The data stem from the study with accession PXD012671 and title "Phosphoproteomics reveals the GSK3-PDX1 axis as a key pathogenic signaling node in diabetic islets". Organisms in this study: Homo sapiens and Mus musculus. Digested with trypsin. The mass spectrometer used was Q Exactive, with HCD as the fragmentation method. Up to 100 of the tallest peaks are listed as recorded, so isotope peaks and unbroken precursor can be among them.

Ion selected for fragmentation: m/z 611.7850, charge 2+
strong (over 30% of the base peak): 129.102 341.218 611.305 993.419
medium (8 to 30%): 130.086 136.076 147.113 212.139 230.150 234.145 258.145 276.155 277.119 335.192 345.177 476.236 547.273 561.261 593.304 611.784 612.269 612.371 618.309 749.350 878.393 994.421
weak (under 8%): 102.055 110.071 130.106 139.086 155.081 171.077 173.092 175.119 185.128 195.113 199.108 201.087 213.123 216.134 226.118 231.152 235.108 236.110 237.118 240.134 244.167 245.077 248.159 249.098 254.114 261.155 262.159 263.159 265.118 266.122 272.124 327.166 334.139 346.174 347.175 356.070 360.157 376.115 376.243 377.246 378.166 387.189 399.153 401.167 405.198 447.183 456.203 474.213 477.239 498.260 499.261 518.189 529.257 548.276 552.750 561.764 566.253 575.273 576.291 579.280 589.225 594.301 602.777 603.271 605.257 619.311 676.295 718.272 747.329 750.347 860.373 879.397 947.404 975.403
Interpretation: TKDEMAAAEEK (99%)
Monoisotopic mass: 1221.5547 Da; Precursor mass error: +0.6 ppm; Explained intensity: 58%; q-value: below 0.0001; Observed mass: 1221.555 Da
Peak labels: y1 +K = 147.113; y2 +E = 276.155; y3 +E = 405.198; y4 +A = 476.236; y5 +A = 547.273; y6 +A = 618.309; y7 +M = 749.350; y8 +E = 878.393; y9 +D = 993.419; y10^2+ +K = 561.261; b2 +TK = 230.150; b3 +D = 345.177; b5 +EM = 605.257; b6 +A = 676.295; b7 +A = 747.329; y1-18 = 129.102; y1-17 = 130.086; y2-18 = 258.145; y3-18 = 387.189; y5-18 = 529.257; y9-18 = 975.403; y10-17^2+ = 552.750; b2-18 = 212.139; b2-17 = 213.123; b3-18 = 327.166; precursor-18^2+ = 602.777; precursor-17^2+ = 603.271; precursor^2+ = 611.784; int(AE-28) = 173.092; int(AE) = 201.087; int(DE) = 245.077; int(AAE-18) = 254.114; int(AAE) = 272.124; int(DEM) = 376.115; int(AAEE) = 401.167; imm(E) = 102.055; y1-18 M+1 = 130.106; b2 M+1 = 231.152; y4 M+1 = 477.239; y5 M+1 = 548.276; y10^2+ M+1 = 561.764; y6 M+1 = 619.311; y7 M+1 = 750.347; y8 M+1 = 879.397; y9 M+1 = 994.421